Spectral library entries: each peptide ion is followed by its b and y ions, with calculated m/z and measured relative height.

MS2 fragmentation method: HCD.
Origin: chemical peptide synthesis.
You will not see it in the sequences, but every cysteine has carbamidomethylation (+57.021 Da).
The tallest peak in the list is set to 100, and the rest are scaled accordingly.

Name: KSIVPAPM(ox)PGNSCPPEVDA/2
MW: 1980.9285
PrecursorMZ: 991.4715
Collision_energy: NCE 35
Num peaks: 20
205.082 5 y2
216.134 5 b2
304.150 3 y3
329.218 5 b3
428.287 31 b4
433.193 1 y4
525.340 3 b5
530.246 14 y5
554.795 1 b11^2
596.377 14 b6
598.311 1 b12^2
627.298 100 y6
693.429 1 b7
787.329 3 y7
840.465 9 b8
946.948 1 b18^2
1108.582 2 b11
1142.478 4 y11
1195.614 1 b12
1355.645 6 b13

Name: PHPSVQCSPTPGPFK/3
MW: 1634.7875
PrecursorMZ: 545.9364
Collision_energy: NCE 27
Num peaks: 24
147.113 2 y1
235.119 32 b2
259.640 2 b5^2
273.158 7 y5^2
323.669 28 b6^2
372.208 21 y7^2
391.234 3 y3
403.684 20 b7^2
415.724 4 y8^2
419.204 7 b4
447.200 7 b8^2
448.255 5 y4
495.739 4 y9^2
518.272 17 b5
545.308 62 y5
559.769 1 y10^2
646.331 29 b6
701.345 8 y13^2
743.409 100 y7
806.361 9 b7
830.441 27 y8
893.393 11 b8
990.471 23 y9
1091.494 2 b10

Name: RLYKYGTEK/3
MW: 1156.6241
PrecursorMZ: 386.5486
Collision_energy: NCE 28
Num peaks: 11
147.113 62 y1
270.192 31 b2
276.155 11 y2
299.148 17 y5^2
362.711 57 b5^2
377.203 20 y3
433.256 94 b3
434.225 82 y4
506.267 13 b8^2
561.351 100 b4
597.288 76 y5

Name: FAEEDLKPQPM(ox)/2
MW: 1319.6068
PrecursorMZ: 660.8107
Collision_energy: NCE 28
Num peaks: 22
166.053 7 y1
219.113 42 b2
263.106 100 y2
348.155 13 b3
391.165 1 y3
477.198 4 b4
488.217 31 y4
551.758 1 y9^2
578.288 1 b10^2
587.276 1 y10^2
592.225 6 b5
616.312 19 y5
705.309 5 b6
729.396 13 y6
833.404 1 b7
844.423 18 y7
930.457 1 b8
973.466 16 y8
1058.515 13 b9
1102.509 16 y9
1155.568 1 b10
1173.546 5 y10

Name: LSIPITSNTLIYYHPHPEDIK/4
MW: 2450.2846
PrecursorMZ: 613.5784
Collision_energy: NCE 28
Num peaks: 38
147.113 9 y1
201.123 30 b2
260.197 60 y2
301.163 1 y5^2
314.207 5 b3
375.224 3 y3
411.260 3 b4
418.219 5 y7^2
433.544 2 y10^3
471.238 6 y11^3
486.749 8 y8^2
504.266 1 y4
508.933 2 y12^3
524.344 3 b5
542.616 1 y13^3
568.280 12 y9^2
601.319 12 y5
625.392 1 b6
643.323 3 y16^3
649.812 43 y10^2
693.030 2 b18^3
706.354 72 y11^2
713.369 100 y18^3
738.378 3 y6
751.063 5 y19^3
762.896 25 y12^2
813.420 11 y13^2
835.431 27 y7
870.441 7 y14^2
913.957 8 y15^2
927.515 6 b9
964.481 35 y16^2
972.490 5 y8
1021.023 4 y17^2
1069.549 2 y18^2
1135.553 3 y9
1298.616 3 y10
1411.700 1 y11

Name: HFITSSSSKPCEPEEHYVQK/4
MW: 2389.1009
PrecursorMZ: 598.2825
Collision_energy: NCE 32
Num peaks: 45
147.113 29 y1
275.171 18 y2
285.135 94 b2
337.685 16 y5^2
374.240 17 y3
398.219 28 b3
402.206 14 y6^2
472.547 22 y11^3
499.266 15 b4
515.245 38 y12^3
515.254 38 y8^2
536.775 3 b10^2
537.303 32 y4
586.298 12 b5
602.277 6 y15^3
616.790 3 b11^2
618.609 27 b16^3
631.288 7 y16^3
659.790 12 y10^2
664.970 8 y17^3
672.963 14 b17^3
674.362 20 y5
681.311 19 b12^2
702.665 7 y18^3
705.986 9 b18^3
708.317 100 y11^2
748.672 7 b19^3
751.688 3 y19^3
760.362 12 b7
772.364 6 y12^2
794.359 12 b14^2
803.405 13 y6
815.880 5 y13^2
847.394 18 b8
858.880 18 b15^2
859.396 30 y14^2
902.912 14 y15^2
927.410 5 b16^2
932.447 5 y7
946.428 18 y16^2
975.489 9 b9
996.952 28 y17^2
1029.500 35 y8
1158.543 8 y9
1415.626 15 y11

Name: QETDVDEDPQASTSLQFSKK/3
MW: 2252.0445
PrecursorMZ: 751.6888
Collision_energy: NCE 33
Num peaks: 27
147.113 14 y1
258.108 30 b2
275.208 9 y2
359.156 4 b3
362.240 14 y3
474.183 8 b4
509.308 24 y4
513.285 6 y9^2
548.803 8 y10^2
573.251 10 b5
612.833 4 y11^2
637.367 14 y5
661.359 100 y12^2
718.873 17 y13^2
750.451 16 y6
783.394 10 y14^2
837.483 31 y7
840.907 32 y15^2
890.442 9 y16^2
932.348 21 b8
938.531 23 y8
947.955 4 y17^2
998.479 6 y18^2
1025.563 65 y9
1096.600 64 y10
1224.658 9 y11
1321.711 20 y12

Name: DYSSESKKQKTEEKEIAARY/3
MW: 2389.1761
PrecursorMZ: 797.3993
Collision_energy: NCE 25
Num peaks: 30
279.098 32 b2
366.130 13 b3
409.219 11 y3
425.743 13 y7^2
480.257 25 y4
490.264 15 y8^2
554.785 11 y9^2
591.293 38 b10^2
593.341 35 y5
605.309 26 y10^2
641.817 22 b11^2
669.357 17 y11^2
706.339 47 b12^2
722.383 64 y6
733.386 31 y12^2
770.860 47 b13^2
834.907 100 b14^2
850.478 36 y7
861.481 20 y14^2
899.429 31 b15^2
904.997 44 y15^2
925.426 15 b8
955.971 25 b16^2
969.518 22 y16^2
979.521 32 y8
1013.034 51 y17^2
1056.550 64 y18^2
1108.563 16 y9
1181.580 13 b10
1209.611 15 y10

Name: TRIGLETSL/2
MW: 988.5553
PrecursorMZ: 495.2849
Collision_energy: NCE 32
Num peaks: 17
132.102 59 y1
219.134 78 y2
258.156 14 b2
271.176 1 b5^2
320.182 6 y3
335.698 5 b6^2
371.240 5 b3
386.222 5 b7^2
428.262 12 b4
429.738 1 b8^2
449.224 1 y4
541.346 47 b5
670.388 100 b6
732.414 1 y7
771.436 47 b7
858.468 32 b8
888.515 1 y8

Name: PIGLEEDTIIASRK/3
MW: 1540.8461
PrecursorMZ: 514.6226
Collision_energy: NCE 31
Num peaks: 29
147.113 7 y1
211.144 16 b2
231.145 2 y4^2
268.166 8 b3
287.687 21 y5^2
303.214 2 y2
344.229 7 y6^2
381.250 5 b4
390.246 19 y3
394.753 5 y7^2
452.267 3 y8^2
461.283 76 y4
510.292 12 b5
516.788 5 y9^2
574.367 100 y5
581.309 16 y10^2
637.851 5 y11^2
639.335 9 b6
666.362 78 y12^2
687.451 16 y6
698.378 2 b13^2
722.904 25 y13^2
754.362 18 b7
788.499 7 y7
855.409 21 b8
903.526 6 y8
968.494 4 b9
1032.568 6 y9
1161.611 2 y10

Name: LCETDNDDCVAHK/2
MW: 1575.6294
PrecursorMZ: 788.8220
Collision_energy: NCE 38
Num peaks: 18
147.113 18 y1
274.122 96 b2
284.172 100 y2
355.209 69 y3
403.165 18 b3
454.277 25 y4
479.706 4 y8^2
537.219 3 y9^2
587.743 4 y10^2
614.308 44 y5
619.239 4 b5
729.335 35 y6
732.280 3 y12^2
844.362 25 y7
958.405 33 y8
1073.432 38 y9
1174.479 47 y10
1303.522 26 y11

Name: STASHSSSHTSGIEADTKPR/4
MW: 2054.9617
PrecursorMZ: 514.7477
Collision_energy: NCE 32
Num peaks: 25
175.119 4 y1
189.087 4 b2
251.161 12 y4^2
272.172 100 y2
344.193 4 y6^2
400.267 2 y3
408.714 2 y7^2
441.689 2 b9^2
493.767 2 y9^2
501.314 4 y4
537.283 4 y10^2
564.239 3 b12^2
570.612 5 y16^3
587.807 2 y11^2
599.622 3 y17^3
616.341 4 y5
620.781 3 b13^2
623.301 9 y18^3
656.336 3 y12^2
656.984 2 y19^3
685.303 2 b14^2
687.378 4 y6
745.311 2 b8
778.335 3 b16^2
816.421 4 y7

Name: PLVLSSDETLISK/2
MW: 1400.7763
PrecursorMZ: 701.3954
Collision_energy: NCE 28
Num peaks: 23
147.113 6 y1
211.144 100 b2
234.145 20 y2
310.213 76 b3
347.229 7 y3
423.297 21 b4
460.313 4 y4
510.329 7 b5
546.793 2 y10^2
561.361 4 y5
596.327 2 y11^2
690.403 4 y6
712.388 2 b7
805.430 8 y7
841.430 3 b8
892.462 21 y8
942.478 4 b9
979.494 61 y9
1055.562 3 b10
1092.578 55 y10
1168.646 3 b11
1191.647 51 y11
1304.731 6 y12

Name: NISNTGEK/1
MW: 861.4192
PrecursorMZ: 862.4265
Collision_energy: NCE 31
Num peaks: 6
228.134 29 b2
333.177 15 y3
434.225 46 y4
530.257 28 b5
548.267 47 y5
635.299 100 y6